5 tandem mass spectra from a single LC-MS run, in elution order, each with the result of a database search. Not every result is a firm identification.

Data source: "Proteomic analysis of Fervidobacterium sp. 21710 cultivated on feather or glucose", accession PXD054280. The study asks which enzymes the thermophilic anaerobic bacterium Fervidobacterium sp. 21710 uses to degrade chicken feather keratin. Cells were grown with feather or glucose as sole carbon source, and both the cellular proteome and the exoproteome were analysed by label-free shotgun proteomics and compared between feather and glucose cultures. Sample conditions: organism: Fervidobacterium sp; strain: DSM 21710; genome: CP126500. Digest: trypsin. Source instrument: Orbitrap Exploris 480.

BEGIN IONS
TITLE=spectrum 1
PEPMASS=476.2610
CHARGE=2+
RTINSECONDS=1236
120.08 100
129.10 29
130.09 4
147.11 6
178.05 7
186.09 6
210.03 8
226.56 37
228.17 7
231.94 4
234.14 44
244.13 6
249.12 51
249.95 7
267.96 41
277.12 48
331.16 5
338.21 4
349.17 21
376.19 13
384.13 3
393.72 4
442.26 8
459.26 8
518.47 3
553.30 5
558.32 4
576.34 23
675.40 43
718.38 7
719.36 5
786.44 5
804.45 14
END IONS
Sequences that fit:
1. FEVVKDSK	0.99
What each peak is:
- imm. F, 120.08
- y1-H2O, 129.10
- y1-NH3, 130.09
- y1, 147.11
- internal VK, 228.17
- y2, 234.14
- internal KD, 244.13
- a2, 249.12
- b2, 277.12
- y3-H2O, 331.16
- y6++, 338.21
- y3, 349.17
- b3, 376.19
- y7-H2O++, 393.72
- internal VVKD, 442.26
- y4-H2O, 459.26
- y5-H2O, 558.32
- y5, 576.34
- y6, 675.40
- b6, 718.38
- y7-H2O, 786.44
- y7, 804.45

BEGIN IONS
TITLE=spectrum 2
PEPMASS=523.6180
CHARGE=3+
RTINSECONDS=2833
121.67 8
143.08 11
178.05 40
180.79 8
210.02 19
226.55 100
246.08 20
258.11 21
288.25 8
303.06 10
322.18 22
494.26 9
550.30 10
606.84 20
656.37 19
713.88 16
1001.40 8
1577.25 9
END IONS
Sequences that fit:
1. AADVILEVDTPGRGR	0.90
What each peak is:
- b2, 143.08
- b3, 258.11
- y6++, 322.18
- y10++, 550.30
- y11++, 606.84
- y12++, 656.37
- y13++, 713.88

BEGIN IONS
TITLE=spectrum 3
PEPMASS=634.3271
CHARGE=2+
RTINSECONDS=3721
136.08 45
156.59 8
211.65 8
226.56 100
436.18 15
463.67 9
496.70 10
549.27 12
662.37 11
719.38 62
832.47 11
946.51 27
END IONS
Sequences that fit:
1. TGYNIGLAVTCR	0.90
What each peak is:
- imm. Y, 136.08
- b4, 436.18
- b5, 549.27
- y6, 662.37
- b7, 719.38
- y8, 832.47
- y9, 946.51

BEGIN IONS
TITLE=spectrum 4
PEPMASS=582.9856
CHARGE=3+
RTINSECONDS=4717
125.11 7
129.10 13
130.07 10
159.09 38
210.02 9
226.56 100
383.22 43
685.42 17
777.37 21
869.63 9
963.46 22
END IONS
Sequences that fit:
1. KVTITAAVWSWDLEK	0.60
What each peak is:
- y1-H2O, 129.10
- imm. W, 159.09
- b7, 685.42
- y6, 777.37
- y7, 963.46

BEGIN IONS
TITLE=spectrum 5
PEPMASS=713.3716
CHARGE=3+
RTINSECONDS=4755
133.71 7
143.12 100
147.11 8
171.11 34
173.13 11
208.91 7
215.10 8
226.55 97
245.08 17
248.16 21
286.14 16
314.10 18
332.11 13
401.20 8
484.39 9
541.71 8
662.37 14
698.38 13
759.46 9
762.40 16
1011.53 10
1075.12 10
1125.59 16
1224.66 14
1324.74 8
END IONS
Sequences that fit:
1. AVDESIEAVVNDHGLLQ(deam)VTK	0.80
2. AVDESIEAVVN(deam)DHGLLQVTK	0.10
Localization is not certain.
What each peak is (top candidate):
- a2, 143.12
- y1, 147.11
- b2, 171.11
- internal VD, 215.10
- internal DE, 245.08
- y2, 248.16
- b3, 286.14
- internal DES-H2O, 314.10
- internal DES, 332.11
- y12++, 662.37
- y7, 759.46
- y14++, 762.40
- y9, 1011.53
- y10, 1125.59
- y11, 1224.66